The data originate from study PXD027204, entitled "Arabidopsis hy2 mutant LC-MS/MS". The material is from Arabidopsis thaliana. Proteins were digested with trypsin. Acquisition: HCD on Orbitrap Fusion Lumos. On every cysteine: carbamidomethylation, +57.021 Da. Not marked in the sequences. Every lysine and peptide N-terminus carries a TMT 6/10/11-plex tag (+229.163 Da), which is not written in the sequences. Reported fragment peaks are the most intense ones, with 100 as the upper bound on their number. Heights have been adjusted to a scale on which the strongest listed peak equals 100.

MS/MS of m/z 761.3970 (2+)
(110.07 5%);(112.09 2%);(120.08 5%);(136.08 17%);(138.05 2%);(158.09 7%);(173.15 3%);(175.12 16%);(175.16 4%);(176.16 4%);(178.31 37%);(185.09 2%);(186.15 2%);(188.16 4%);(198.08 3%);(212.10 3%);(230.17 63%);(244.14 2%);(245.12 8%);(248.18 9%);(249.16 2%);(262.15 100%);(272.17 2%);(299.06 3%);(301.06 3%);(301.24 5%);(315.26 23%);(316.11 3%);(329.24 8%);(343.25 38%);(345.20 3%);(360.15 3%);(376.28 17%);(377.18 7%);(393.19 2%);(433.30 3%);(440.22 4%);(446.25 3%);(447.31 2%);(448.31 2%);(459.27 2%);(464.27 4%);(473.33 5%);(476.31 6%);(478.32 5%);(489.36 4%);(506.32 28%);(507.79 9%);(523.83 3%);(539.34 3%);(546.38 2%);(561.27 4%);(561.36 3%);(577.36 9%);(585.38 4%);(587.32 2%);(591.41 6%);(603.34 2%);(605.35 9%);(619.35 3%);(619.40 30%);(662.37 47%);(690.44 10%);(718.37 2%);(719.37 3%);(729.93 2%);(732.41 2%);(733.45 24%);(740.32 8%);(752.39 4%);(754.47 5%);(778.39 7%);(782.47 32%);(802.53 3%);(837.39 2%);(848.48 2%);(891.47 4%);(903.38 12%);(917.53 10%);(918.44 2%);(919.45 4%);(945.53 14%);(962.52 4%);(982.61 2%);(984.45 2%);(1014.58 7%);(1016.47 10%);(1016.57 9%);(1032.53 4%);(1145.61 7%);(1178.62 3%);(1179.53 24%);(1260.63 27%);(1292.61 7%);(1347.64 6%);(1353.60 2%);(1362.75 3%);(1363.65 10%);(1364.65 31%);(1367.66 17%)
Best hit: LYIYYAEDSR
Confidence: 99%
Other contenders: -
Formula: C68[13C]4H105N14[15N]O21
Calculated monoisotopic mass: 1520.7714 Da
Share of listed intensity explained: 55%
Measured neutral mass: 1520.779 Da
Ion assignments: 112.09 [imm(R-NH3)] | 136.08 [imm(Y)] | 158.09 [y1-NH3] | 175.12 [y1] | 230.17 [intact tag] | 244.14 [y2-H2O] | 245.12 [y2-NH3] | 262.15 [y2] | 315.26 [a1] | 316.11 [AED internal] | 343.25 [b1] | 360.15 [y3-NH3] | 377.18 [y3] | 440.22 [YIY internal] | 478.32 [a2] | 506.32 [b2] | 591.41 [a3] | 619.40 [b3] | 740.32 [y6] | 752.39 [precursor-H2O²⁺] | 754.47 [a4] | 782.47 [b4] | 903.38 [y7] | 917.53 [a5] | 945.53 [b5] | 1016.47 [y8] | 1016.57 [b6] | 1145.61 [b7] | 1179.53 [y9] | 1260.63 [b8]
Likely interfering peptide: IMEDEAIIK (2+), giving 376.28 [y1] | 489.36 [y2] | 603.34 [b3] | 718.37 [b4] | 802.53 [y5] | 918.44 [b6]